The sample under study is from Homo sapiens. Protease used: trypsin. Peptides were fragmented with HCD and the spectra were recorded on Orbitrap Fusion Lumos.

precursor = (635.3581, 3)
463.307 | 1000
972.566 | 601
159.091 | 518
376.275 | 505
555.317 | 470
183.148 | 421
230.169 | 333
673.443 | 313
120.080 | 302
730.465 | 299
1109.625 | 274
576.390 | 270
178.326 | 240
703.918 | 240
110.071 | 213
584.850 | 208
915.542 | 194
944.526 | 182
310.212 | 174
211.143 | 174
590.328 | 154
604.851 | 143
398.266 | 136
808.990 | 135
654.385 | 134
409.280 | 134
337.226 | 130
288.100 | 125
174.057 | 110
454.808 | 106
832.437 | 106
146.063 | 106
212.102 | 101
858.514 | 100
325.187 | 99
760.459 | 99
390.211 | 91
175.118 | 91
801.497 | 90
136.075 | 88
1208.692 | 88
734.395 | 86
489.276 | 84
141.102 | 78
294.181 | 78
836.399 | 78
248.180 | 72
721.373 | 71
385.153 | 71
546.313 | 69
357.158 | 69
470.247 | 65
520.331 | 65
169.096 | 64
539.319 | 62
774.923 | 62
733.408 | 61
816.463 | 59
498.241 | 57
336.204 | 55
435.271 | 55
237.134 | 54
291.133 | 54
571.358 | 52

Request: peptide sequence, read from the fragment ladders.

From precursor m/z 635.3581 and charge 3+, the neutral mass comes to 1903.052 Da.

y series read C-terminus first; origin at water plus a proton (19.018):
y1 376.275: +357.257 = K(+229.16)
y2 463.307: +87.032 = S
y3 576.390: +113.083 = L/I
y4 673.443: +97.053 = P
y5 730.465: +57.022 = G
y6 801.497: +71.032 = A
y(n) 915.542: +114.045 = a gap consistent with N, or G + G
y(n) 972.566: +57.024 = G
y(n) 1109.625: +137.059 = H
y(n) 1208.692: +99.067 = V
MH+ - last y ion: 695.37 = residues left unassigned

For the b series, read from the N-terminus and start from a proton (1.007):
b1 174.057: +173.050 = M with the terminal +42.01
b2 288.100: +114.043 = N
b3 385.153: +97.053 = P
b4 498.241: +113.088 = L/I

Across the two ladders, b 498.241 to the complement of y 1208.692: 198.13 = a gap consistent with V + V

Combined: (ac)-MNPL[198.13]VHG[114.045]AGPLSK(tmt). These steps give only the mass of each gap. L = Leu or Ile.

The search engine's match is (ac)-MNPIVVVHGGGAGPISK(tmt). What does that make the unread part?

- VV: calculated 198.137, observed 198.13
- GG: calculated 114.043, observed 114.045
Calculated mass 1903.055 Da; observed 1903.052 Da.

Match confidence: confident
Fragment matches:
- 110.07: Imm-H
- 146.06: a1
- 174.06: b1
- 183.15: internal-PI-CO
- 211.14: internal-PI
- 212.10: internal-NP
- 230.17: intact tag
- 237.13: internal-VH
- 288.10: b2
- 310.21: internal-PIV
- 325.19: internal-NPI
- 336.20: internal-VVH
- 337.23: y4++
- 357.16: a3
- 376.28: y1
- 385.15: b3
- 409.28: internal-PIVV
- 435.27: internal-VVVH
- 463.31: y2
- 498.24: b4
- 546.31: y10-H2O++
- 555.32: y10++
- 576.39: y3
- 604.85: y11++
- 654.39: y12++
- 673.44: y4
- 703.92: y13++
- 730.47: y5
- 760.46: y14++
- 801.50: y6
- 808.99: y15++
- 915.54: y8
- 972.57: y9
- 1109.63: y10
- 1208.69: y11